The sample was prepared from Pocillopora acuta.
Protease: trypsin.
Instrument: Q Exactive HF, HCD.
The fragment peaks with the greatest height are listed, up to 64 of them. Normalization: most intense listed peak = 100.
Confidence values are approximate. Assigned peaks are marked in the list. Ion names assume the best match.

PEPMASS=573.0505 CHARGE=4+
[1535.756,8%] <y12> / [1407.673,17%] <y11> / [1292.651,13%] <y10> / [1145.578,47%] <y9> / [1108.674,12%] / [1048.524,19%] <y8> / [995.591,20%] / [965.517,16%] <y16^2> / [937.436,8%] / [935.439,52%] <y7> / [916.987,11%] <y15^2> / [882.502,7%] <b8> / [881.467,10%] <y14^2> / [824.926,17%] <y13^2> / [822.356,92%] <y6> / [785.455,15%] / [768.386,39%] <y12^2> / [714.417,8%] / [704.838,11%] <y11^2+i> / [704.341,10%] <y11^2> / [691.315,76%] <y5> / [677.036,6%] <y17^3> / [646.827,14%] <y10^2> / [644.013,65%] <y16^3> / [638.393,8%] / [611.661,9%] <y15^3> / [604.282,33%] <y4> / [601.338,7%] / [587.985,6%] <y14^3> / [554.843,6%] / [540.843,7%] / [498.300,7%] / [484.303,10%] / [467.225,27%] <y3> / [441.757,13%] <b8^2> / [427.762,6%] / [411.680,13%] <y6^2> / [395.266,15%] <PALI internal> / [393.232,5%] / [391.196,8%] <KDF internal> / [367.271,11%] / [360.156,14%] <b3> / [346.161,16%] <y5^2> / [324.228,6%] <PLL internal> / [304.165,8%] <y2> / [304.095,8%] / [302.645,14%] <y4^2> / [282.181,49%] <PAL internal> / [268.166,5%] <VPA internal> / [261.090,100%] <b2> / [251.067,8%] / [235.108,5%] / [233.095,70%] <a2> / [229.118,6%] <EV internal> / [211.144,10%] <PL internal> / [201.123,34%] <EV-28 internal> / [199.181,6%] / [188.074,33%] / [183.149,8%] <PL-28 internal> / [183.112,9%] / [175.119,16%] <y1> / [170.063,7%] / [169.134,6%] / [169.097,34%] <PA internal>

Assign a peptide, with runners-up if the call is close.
{"MEVPALIKDFPLLMSHYER": "very strong"}